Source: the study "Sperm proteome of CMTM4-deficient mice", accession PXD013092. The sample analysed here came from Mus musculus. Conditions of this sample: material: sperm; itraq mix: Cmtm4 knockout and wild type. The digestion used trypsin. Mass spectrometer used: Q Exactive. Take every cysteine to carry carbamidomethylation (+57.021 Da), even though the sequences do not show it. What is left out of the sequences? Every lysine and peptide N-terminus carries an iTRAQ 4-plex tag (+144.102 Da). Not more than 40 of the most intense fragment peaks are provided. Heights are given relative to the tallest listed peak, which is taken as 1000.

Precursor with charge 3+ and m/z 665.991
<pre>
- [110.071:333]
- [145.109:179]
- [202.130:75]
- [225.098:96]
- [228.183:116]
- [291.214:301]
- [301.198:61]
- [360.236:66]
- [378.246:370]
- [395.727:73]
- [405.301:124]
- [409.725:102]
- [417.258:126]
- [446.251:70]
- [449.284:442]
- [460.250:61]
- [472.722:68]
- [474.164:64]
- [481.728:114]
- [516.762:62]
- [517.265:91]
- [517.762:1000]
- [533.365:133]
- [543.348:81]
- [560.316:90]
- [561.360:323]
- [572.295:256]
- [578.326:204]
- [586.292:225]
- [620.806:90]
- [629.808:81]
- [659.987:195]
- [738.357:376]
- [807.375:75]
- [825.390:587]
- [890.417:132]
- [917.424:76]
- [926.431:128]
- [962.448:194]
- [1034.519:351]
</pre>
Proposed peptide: GSKPCTDHSCEASK, high, 99%
Modified residues: only the fixed ones
Formula: C72[13C]9H134N23[15N]3O28S2
Theoretical neutral mass: 1994.9515 Da
Explained intensity: 83%
Bond coverage: 11 of 13
Residues whose order the peaks leave open: S2-K3, P4-C5
Peak annotations:
m/z 110.071: immonium H
m/z 145.109: cleaved tag
m/z 202.130: b1
m/z 225.098: internal HS
m/z 291.214: y1
m/z 360.236: y2-H2O
m/z 378.246: y2
m/z 409.725: b5^2
m/z 449.284: y3
m/z 460.250: b6^2
m/z 472.722: y7-H2O^2
m/z 474.164: internal PCTD
m/z 481.728: y7^2
m/z 517.762: b7^2
m/z 533.365: a3
m/z 543.348: b3-H2O
m/z 560.316: y4-H2O
m/z 561.360: b3
m/z 578.326: y4
m/z 586.292: b8^2
m/z 620.806: b9-H2O^2
m/z 629.808: b9^2
m/z 659.987: prec-H2O^3
m/z 738.357: y5
m/z 807.375: y6-H2O
m/z 825.390: y6
m/z 962.448: y7
m/z 1034.519: b7